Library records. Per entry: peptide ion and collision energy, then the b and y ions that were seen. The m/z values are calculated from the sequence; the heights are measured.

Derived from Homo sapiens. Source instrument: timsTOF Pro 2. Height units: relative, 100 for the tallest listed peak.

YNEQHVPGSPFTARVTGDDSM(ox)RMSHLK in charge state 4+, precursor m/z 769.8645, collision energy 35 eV
1) (672.274 100) [b5]
2) (771.342 100) [b6]
3) (560.766 87) [y9^2+]
4) (1012.448 83) [b9]
5) (407.156 77) [b3]
6) (503.252 74) [y8^2+]
7) (1036.477 73) [b19^2+]
8) (978.964 72) [b18^2+]
9) (1033.001 67) [y18^2+]
10) (771.429 50) [y6]
11) (925.416 43) [b8]
12) (1153.554 22) [y21^2+]

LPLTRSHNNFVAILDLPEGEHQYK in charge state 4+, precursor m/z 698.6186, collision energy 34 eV
1) (494.230 100) [y8^2+]
2) (675.867 98) [b12^2+]
3) (846.465 80) [b15^2+]
4) (640.349 67) [b11^2+]
5) (590.815 64) [b10^2+]
6) (756.888 63) [y13^2+]
7) (608.286 57) [y10^2+]
8) (890.400 57) [y7]
9) (550.772 55) [y9^2+]
10) (721.370 52) [y12^2+]
11) (732.410 50) [b13^2+]
12) (575.294 42) [y4]
13) (517.281 41) [b9^2+]
14) (903.007 41) [b16^2+]
15) (788.952 37) [b14^2+]
16) (581.377 34) [b5]
17) (1033.554 33) [b9]
18) (1215.564 32) [y10]
19) (805.468 32) [b7]
20) (987.453 28) [y8]
21) (761.358 24) [y6]
22) (1611.838 21) [y14]
23) (668.409 20) [b6]
24) (1279.691 20) [b11]
25) (806.422 20) [y14^2+]
26) (919.511 10) [b8]

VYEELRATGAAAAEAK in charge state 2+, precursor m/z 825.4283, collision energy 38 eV
1) (418.230 100) [y4]
2) (1432.707 100) [b14]
3) (790.409 99) [b6]
4) (489.267 88) [y5]
5) (962.494 62) [b8]
6) (688.362 60) [y8]
7) (1303.664 42) [b13]

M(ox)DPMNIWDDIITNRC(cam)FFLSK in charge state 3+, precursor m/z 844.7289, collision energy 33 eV
1) (757.395 100) [y12^2+]
2) (1135.558 83) [y18^2+]
3) (718.290 77) [b6]
4) (964.490 74) [y15^2+]
5) (1360.591 73) [b11]
6) (1019.396 67) [b8]
7) (1021.512 66) [y16^2+]
8) (1193.072 65) [y19^2+]
9) (494.297 61) [y4]
10) (907.948 57) [y14^2+]
11) (957.497 52) [y7]
12) (263.070 51) [b2]
13) (1087.032 51) [y17^2+]